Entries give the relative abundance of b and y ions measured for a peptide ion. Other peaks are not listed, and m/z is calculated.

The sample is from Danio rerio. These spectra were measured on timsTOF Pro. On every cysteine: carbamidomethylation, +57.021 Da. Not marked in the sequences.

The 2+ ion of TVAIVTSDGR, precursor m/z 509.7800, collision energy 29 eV
    272.16 39 "b3"
    385.24 52 "b4"
    434.20 20 "y4"
    535.25 100 "y5"
    634.32 63 "y6"
    747.40 35 "y7"
    818.44 60 "y8"
    917.51 33 "y9"

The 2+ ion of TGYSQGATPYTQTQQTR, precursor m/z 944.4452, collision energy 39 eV
    322.14 69 "b3"
    404.23 62 "y3"
    409.17 47 "b4"
    532.28 47 "y4"
    537.23 64 "b5"
    594.25 33 "b6"
    633.33 100 "y5"
    665.29 82 "b7"
    761.39 58 "y6"
    766.34 87 "b8"
    862.44 82 "y7"
    1025.50 47 "y8"
    1026.45 16 "b10"
    1122.55 38 "y9"
    1223.60 42 "y10"
    1255.56 20 "b12"
    1294.64 38 "y11"
    1351.66 38 "y12"

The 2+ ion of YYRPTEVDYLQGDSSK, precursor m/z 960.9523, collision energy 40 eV
    234.14 59 "y2"
    321.18 100 "y3"
    327.13 81 "b2"
    436.20 37 "y4"
    483.24 54 "b3"
    493.23 95 "y5"
    621.28 39 "y6"
    681.34 19 "b5"
    734.37 80 "y7"
    897.43 34 "y8"
    1024.47 54 "b8"
    1300.62 88 "b10"

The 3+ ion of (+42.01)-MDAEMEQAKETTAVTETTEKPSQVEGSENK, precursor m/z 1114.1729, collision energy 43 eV
    261.16 57 "y2"
    289.09 77 "b2"
    332.15 42 "y6²⁺"
    360.12 92 "b3"
    477.23 79 "y4"
    489.16 100 "b4"
    534.25 34 "y5"
    620.21 40 "b5"
    749.25 42 "b6"
    1361.16 21 "y25²⁺"

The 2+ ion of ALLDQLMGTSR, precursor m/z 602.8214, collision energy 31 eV
    262.15 11 "y2"
    298.21 36 "b3"
    363.20 34 "y3"
    413.24 69 "b4"
    420.22 93 "y4"
    541.30 12 "b5"
    551.26 72 "y5"
    654.38 28 "b6"
    664.34 100 "y6"
    785.42 16 "b7"
    792.40 71 "y7"
    907.43 58 "y8"
    943.49 32 "b9"
    1020.51 62 "y9"
    1133.60 5 "y10"

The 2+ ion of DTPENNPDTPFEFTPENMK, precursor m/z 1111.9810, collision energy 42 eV
    278.15 80 "y2"
    314.13 15 "b3"
    392.20 43 "y3"
    443.18 41 "b4"
    521.24 86 "y4"
    557.22 48 "b5"
    618.29 93 "y5"
    671.26 36 "b6"
    719.34 29 "y6"
    768.32 46 "b7"
    866.41 34 "y7"
    883.34 21 "b8"
    984.39 21 "b9"
    995.45 100 "y8"
    1142.52 12 "y9"
    1239.57 37 "y10"
    1552.70 24 "y13"

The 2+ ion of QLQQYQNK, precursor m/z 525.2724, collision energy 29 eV
    242.15 30 "b2"
    261.16 40 "y2"
    370.21 32 "b3"
    389.21 45 "y3"
    552.28 100 "y4"
    661.33 8 "b5"
    680.34 45 "y5"
    789.39 10 "b6"
    808.39 43 "y6"
    903.43 37 "b7"
    921.48 8 "y7"

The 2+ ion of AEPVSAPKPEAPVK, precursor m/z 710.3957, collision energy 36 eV
    201.09 30 "b2"
    246.18 32 "y2"
    298.14 100 "b3"
    343.23 75 "y3"
    397.21 86 "b4"
    414.27 43 "y4"
    484.24 33 "b5"
    543.31 39 "y5"
    555.28 16 "b6"
    640.37 40 "y6"
    652.33 26 "b7"
    768.46 55 "y7"
    780.43 18 "b8"
    865.51 36 "y8"
    877.48 24 "b9"
    936.55 36 "y9"
    1006.52 26 "b10"
    1023.58 100 "y10"
    1077.56 6 "b11"
    1122.65 16 "y11"
    1219.70 25 "y12"

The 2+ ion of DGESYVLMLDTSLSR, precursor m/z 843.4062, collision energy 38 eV
    262.15 44 "y2"
    302.10 28 "b3"
    389.13 39 "b4"
    462.27 22 "y4"
    552.19 19 "b5"
    563.31 29 "y5"
    651.26 62 "b6"
    678.34 62 "y6"
    764.35 68 "b7"
    791.43 100 "y7"
    895.39 9 "b8"
    922.47 93 "y8"
    1035.55 93 "y9"
    1134.62 41 "y10"
    1297.68 10 "y11"

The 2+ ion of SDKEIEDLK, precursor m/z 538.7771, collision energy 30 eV
    260.20 100 "y2"
    331.16 77 "b3"
    375.22 53 "y3"
    460.20 50 "b4"
    504.27 30 "y4"
    573.29 42 "b5"
    617.35 80 "y5"
    702.33 10 "b6"
    746.39 24 "y6"
    817.36 30 "b7"
    874.49 33 "y7"
    989.51 12 "y8"

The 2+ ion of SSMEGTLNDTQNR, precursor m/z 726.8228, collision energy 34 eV
    289.16 7 "y2"
    306.11 9 "b3"
    417.22 42 "y3"
    435.15 28 "b4"
    492.18 14 "b5"
    518.27 36 "y4"
    593.22 47 "b6"
    633.30 6 "y5"
    706.31 6 "b7"
    747.34 100 "y6"
    820.35 7 "b8"
    860.42 49 "y7"
    935.38 6 "b9"
    961.47 13 "y8"
    1018.49 54 "y9"
    1147.53 15 "y10"